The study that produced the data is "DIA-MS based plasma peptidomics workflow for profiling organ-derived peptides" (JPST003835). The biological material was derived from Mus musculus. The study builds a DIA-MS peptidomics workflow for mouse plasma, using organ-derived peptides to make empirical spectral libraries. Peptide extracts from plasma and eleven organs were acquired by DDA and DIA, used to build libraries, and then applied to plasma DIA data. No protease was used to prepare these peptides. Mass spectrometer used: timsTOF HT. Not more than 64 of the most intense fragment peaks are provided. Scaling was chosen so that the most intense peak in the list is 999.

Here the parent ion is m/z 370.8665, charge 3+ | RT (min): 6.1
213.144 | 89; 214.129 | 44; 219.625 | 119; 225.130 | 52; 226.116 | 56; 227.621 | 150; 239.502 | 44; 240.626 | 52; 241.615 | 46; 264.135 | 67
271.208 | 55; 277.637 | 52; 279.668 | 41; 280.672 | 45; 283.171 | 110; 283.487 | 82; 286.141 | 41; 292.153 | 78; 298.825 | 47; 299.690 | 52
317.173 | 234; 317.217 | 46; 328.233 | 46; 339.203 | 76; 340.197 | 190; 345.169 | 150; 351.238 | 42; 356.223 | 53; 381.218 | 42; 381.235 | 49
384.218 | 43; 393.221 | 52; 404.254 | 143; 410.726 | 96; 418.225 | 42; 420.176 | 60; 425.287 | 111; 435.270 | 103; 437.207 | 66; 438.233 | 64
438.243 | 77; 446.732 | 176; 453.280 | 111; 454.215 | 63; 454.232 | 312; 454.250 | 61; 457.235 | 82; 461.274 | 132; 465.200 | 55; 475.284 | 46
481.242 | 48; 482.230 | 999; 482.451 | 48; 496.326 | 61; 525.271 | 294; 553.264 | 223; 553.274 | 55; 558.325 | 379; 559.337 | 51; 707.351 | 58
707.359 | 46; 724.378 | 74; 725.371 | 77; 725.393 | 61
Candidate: GRMHAPGKGLS
How sure: 90%
Next best: none
Elemental formula: C46H79N17O13S | Calculated monoisotopic mass: 1109.5764 Da | Precursor mass error: +1.1 ppm | Share of listed intensity explained: 55% | Neutral mass: 1109.578 Da
Interpreted peaks: 214.13 is b2, 241.62 is b4^2, 279.67 is y6^2, 317.17 is a3, 340.20 is internal PGKG, 345.17 is b3, 404.25 is y4, 418.23 is b8^2, 446.73 is b9^2, 453.28 is internal PGKGL, 454.23 is a4, 461.27 is y5, 465.20 is b4-17, 482.23 is b4, 525.27 is a5, 553.26 is b5, 558.33 is y6, 707.35 is b7